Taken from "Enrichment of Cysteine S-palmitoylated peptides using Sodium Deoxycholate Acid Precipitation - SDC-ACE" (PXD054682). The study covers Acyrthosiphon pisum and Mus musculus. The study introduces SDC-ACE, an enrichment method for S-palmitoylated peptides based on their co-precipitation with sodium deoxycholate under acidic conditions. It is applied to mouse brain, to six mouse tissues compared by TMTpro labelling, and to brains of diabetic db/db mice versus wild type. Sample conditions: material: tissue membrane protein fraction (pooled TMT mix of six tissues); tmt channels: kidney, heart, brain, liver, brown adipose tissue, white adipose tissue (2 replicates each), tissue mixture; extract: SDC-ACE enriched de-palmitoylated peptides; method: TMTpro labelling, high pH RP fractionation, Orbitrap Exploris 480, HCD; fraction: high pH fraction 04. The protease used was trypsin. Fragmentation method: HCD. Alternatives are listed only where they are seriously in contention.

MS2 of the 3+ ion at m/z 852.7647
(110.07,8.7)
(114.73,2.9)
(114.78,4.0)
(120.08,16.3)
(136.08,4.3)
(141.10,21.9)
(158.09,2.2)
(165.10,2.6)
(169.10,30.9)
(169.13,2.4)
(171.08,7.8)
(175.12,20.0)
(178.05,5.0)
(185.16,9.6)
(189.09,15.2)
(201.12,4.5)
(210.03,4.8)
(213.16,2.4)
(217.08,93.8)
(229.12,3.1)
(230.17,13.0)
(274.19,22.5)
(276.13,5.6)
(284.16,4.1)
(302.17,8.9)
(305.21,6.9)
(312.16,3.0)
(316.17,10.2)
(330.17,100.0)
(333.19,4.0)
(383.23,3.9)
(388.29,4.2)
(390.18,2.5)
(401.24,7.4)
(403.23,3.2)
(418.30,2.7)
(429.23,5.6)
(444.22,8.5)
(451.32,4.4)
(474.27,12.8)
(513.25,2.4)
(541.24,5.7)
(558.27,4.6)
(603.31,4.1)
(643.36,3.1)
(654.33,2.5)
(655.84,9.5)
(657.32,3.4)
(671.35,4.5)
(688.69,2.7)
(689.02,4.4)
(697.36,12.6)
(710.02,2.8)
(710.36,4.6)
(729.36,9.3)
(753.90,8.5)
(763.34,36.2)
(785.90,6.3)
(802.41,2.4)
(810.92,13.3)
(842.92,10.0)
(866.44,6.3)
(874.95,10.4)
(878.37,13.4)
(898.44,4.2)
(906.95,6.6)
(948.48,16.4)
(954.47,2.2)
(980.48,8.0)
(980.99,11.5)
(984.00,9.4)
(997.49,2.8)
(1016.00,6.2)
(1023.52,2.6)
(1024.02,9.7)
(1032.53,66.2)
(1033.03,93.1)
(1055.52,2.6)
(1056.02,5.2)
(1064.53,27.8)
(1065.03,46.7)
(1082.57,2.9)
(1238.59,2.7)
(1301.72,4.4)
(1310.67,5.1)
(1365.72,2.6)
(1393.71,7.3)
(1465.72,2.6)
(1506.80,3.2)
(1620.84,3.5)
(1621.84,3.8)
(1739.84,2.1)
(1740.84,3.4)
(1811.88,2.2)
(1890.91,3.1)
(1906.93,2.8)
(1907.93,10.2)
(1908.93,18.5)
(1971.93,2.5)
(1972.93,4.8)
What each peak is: y_1 (175.12), y_2 (274.19), y_3 (403.23), y_4 (474.27), y_5 (603.31), y_6 (763.34), y_7 (878.37), y_8 (1310.67), y_8(2+) (655.84), y_9(2+) (729.36), y_10(2+) (785.90), y_11(2+) (842.92), y_12(2+) (906.95), y_13(2+) (980.48), y_14(2+) (1016.00), y_15(2+) (1064.53), b_2 (217.08), b_3 (330.17), b_4 (429.23), y_1-NH3 (158.09), y_9-CH4SO (1393.71), y_9-CH4SO(2+) (697.36), y_10-CH4SO (1506.80), y_10-CH4SO(2+) (753.90), y_11-CH4SO (1620.84), y_11-CH4SO(2+) (810.92), y_12-CH4SO(2+) (874.95), y_12-NH3(2+) (898.44), y_13-CH4SO(2+) (948.48), y_14-CH4SO(2+) (984.00), y_15-CH4SO(2+) (1032.53), y_15-H2O(2+) (1055.52), y_15-NH3(2+) (1056.02), b_3-H2O (312.16), a_2 (189.09), a_3 (302.17), a_4 (401.24), int. PA-CO (141.10), int. PA (169.10), int. LV-CO (185.16), int. DL-CO (201.12), int. LV (213.16), int. DL (229.12), int. FQ (276.13), int. PAF (316.17), int. FQN (390.18), int. PAFQ (444.22), int. PAFQN (558.27), int. PAFQNL (671.35), immonium F (120.08), intact tag (305.21), y_13(2+) M+1 (980.99), y_15-CH4SO(2+) M+1 (1033.03), y_15(2+) M+1 (1065.03), y_11-CH4SO M+1 (1621.84)
Sequence: TDLVPAFQNLM[Oxidation]K[TMTpro]DC[Carbamidomethyl]EAEVR
ID confidence: 0.99
Mods: oxidation on M11, a TMTpro tag on K12 and carbamidomethylation on C14
Calculated monoisotopic mass: 2555.2685 Da
Error: +1.5 ppm
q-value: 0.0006
Protein: Serine/threonine-protein phosphatase 2A 65 kDa regulatory subunit A alpha isoform (Ppp2r1a, Q76MZ3)
Residues: 281-299
Species: Mus musculus
Stretches of unproven order: T1-D2